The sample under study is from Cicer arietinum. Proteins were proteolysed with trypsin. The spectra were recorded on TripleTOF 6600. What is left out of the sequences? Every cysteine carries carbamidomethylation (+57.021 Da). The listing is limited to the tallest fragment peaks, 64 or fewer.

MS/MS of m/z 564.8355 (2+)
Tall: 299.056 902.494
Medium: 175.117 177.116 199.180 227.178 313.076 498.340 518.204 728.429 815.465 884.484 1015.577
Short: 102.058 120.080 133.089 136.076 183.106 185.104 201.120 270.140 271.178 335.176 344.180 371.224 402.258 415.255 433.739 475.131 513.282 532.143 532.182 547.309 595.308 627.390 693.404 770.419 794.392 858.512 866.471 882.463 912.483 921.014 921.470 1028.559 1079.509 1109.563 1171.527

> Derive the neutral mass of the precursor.
M = (m/z − 1.00728) × 2 = 1127.656 Da.

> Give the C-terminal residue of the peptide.
Arginine (R).

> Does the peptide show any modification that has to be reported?
None.

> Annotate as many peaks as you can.
y1+ +R	175.117
y4+ +PIL	498.340
y5+ +E	627.390
y6+ +T	728.429
y7+ +S	815.465
y8+ +S	902.494
y9+ +L	1015.577
b2+ +LL	227.178
y2-NH3+	271.178
y8-H2O+	884.484
a2+	199.180

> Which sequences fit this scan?
LLSSTEPILR
Confidence in the match: confident

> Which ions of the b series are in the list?
b2.